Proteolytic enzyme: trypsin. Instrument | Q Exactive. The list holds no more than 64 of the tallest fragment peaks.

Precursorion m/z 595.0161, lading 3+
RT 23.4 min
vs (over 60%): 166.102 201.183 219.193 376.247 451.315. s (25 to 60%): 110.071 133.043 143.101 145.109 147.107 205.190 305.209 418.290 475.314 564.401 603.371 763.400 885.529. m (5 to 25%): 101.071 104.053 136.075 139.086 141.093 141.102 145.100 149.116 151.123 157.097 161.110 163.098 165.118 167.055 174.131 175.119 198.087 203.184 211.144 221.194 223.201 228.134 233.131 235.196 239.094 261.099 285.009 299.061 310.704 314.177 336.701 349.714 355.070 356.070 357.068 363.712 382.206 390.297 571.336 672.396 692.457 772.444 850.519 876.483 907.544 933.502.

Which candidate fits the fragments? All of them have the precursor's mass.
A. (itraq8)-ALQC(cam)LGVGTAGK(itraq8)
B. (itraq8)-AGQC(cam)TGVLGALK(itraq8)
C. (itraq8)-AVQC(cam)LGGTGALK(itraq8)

Which one? C, (itraq8)-AVQC(cam)LGGTGALK(itraq8). A count of matched b and y ions gives 2 for A, 4 for B and 11 for C.

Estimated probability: 99%
Marked peaks: y1 451.32 | y2 564.40 | y4 692.46 | y6 850.52 | y7 907.54 | b1 376.25 | b2 475.31 | b3 603.37 | b4 763.40 | b5 876.48 | b6 933.50 | LGG internal 228.13 | Q immonium 101.07 | C(cam) immonium 133.04 | tag ion 305.21